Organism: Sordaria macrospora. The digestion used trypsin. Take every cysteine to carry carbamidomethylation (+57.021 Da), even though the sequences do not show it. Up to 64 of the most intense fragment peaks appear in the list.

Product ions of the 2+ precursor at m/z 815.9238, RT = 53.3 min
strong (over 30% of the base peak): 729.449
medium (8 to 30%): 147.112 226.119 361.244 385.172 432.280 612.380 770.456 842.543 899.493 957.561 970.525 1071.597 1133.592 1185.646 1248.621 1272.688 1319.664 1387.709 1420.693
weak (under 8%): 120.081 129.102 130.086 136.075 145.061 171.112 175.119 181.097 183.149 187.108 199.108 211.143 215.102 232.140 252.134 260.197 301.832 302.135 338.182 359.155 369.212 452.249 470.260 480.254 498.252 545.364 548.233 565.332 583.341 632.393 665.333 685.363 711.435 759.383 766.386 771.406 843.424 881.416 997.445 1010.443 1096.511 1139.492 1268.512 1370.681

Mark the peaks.
175.12 (y1) | 232.14 (y2) | 612.38 (y6) | 770.46 (y8) | 899.49 (y9) | 970.53 (y10) | 1133.59 (y11) | 1248.62 (y12) | 1319.66 (y13) | 1420.69 (y14) | 759.38 (y15 2+) | 211.14 (b2) | 498.25 (b5) | 183.15 (a2) | 470.26 (a5) | 359.16 (int AESA) | 369.21 (int SAPL) | 385.17 (int PTAD) | 548.23 (int PTADY) | 136.08 (immonium Y)

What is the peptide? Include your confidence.
  IPTADYAESAPLAVGR (99%)

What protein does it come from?
Glucose-methanol-choline oxidoreductase C-terminal domain-containing protein (SMACR_07194, A0A8S8ZTV7), residues 232 to 247; the same sequence is also encoded elsewhere (other genes: 1).

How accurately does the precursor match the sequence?
Error -2.0 ppm vs. calculated m/z 815.9254.

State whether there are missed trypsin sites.
Missed sites: 0.